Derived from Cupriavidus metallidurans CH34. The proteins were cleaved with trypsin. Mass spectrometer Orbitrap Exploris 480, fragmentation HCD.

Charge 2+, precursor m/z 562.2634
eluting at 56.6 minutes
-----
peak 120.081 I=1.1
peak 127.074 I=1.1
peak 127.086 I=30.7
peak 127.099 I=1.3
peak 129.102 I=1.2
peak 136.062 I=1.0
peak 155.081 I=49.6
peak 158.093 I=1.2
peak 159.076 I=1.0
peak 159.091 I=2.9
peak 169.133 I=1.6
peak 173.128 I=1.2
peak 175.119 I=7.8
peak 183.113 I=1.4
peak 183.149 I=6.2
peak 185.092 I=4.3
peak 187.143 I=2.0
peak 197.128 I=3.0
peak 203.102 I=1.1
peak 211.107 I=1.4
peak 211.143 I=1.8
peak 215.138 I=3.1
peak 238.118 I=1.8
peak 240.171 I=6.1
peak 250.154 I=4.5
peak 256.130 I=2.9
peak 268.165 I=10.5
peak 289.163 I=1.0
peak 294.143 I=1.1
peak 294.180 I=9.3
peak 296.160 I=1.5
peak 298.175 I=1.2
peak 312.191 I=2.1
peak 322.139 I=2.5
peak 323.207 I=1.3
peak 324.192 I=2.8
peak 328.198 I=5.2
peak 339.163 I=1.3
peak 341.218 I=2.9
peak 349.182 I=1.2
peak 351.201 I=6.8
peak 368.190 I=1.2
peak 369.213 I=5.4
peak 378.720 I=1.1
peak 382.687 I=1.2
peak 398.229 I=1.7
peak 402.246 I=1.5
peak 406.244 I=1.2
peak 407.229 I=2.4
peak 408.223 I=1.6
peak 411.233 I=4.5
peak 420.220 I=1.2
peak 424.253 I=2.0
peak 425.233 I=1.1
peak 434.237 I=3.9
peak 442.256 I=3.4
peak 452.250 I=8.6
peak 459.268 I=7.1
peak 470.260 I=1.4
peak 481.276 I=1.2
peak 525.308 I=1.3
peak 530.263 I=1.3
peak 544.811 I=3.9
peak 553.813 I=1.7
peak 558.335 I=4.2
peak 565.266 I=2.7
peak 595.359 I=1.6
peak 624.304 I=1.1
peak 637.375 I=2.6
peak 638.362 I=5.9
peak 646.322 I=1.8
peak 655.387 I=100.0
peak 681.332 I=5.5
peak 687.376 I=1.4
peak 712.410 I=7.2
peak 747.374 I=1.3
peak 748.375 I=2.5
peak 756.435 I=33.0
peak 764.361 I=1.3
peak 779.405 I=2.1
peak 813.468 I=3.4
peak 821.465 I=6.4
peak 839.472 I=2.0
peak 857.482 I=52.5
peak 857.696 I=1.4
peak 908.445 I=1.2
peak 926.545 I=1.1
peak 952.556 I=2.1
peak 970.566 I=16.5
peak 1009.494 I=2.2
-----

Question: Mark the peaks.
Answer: y1 +R = 175.12, y3 +SS = 349.18, y4 +A = 420.22, y6 +GF = 624.30, y7 +G = 681.33, b3 +[-17.0265]-QAL = 296.16, y1-NH3 = 158.09, a2 = 155.08, a3 = 268.17, precursor-CH4SO++ = 530.26, imm. F = 120.08

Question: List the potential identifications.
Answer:
1. [-17.0265]-QALM[+15.9949]GGFASSR, probability 99%
Probable co-eluting peptide: GPLTTPVGGGIR (2+, m/z 562.82): b4 = 369.21, y4 = 402.25, y5 = 459.27, b5 = 470.26, y6 = 558.34, y7 = 655.39, y8 = 756.44, y9 = 857.48, y10 = 970.57